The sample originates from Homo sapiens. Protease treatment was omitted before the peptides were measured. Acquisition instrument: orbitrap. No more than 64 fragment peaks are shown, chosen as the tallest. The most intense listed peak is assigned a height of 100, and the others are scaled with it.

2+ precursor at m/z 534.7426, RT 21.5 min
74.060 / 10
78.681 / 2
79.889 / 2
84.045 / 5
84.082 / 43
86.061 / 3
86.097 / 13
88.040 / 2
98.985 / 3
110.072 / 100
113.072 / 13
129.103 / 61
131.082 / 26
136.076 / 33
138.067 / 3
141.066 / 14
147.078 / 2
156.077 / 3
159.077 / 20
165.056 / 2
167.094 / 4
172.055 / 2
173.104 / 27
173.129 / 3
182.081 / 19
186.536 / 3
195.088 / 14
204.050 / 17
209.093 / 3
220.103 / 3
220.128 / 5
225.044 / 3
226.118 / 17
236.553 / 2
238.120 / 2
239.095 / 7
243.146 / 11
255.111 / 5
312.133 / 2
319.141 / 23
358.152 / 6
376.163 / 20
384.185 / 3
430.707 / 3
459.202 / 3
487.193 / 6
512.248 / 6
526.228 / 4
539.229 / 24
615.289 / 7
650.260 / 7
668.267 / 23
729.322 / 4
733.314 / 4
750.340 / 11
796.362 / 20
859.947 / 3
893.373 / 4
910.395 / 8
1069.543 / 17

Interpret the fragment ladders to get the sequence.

From precursor m/z 534.7426 and charge 2+, the neutral mass comes to 1067.471 Da.

y-ion ladder, read starting at the C-terminus, from H2O plus a proton (19.018):
y1 182.081: +163.063 = Y
y2 319.141: +137.060 = H
y3 376.163: +57.022 = G
y4 539.229: +163.066 = Y
y5 668.267: +129.038 = E
y6 796.362: +128.095 = K
y7 910.395: +114.033 = N
Whole peptide (MH+) minus the last y ion: 158.08 = a gap consistent with A + S, or G + T

b ions, from the N-terminus, starting at a proton (1.007):
b2 159.077: +158.070 = a gap consistent with A + S, or G + T
b? 750.340: +591.263 = residues not identified by this step
The gap from the last b ion to the whole peptide (MH+, less water) is 300.13, which corresponds to a gap consistent with H + Y, or N + W

What the steps support is [158.070 Da]NKEYGHY; they leave the rest open.

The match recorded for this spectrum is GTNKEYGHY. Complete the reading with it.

158.070 = GT (calculated 158.069)
Its calculated mass is 1067.467 Da, and the precursor gives 1067.471.

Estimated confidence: confident
Peak labels: 110.072 = H immonium, 84.082 = K-NH3 immonium, 136.076 = Y immonium, 131.082 = a2, 539.229 = y4, 319.141 = y2, 668.267 = y5, 159.077 = b2, 376.163 = y3, 796.362 = y6, 182.081 = y1, 141.066 = b2-H2O, 195.088 = int. GH, 750.340 = b7, 243.146 = int. NK, 74.060 = T immonium, 910.395 = y7, 650.260 = y5-H2O, 512.248 = b5-H2O, 358.152 = y3-H2O, 487.193 = int. EYGH, 255.111 = b3-H2O, 84.045 = E-H2O immonium, 893.373 = y7-NH3, 526.228 = prec-NH3++, 167.094 = int. GH-CO, 733.314 = b7-NH3, 384.185 = b4-NH3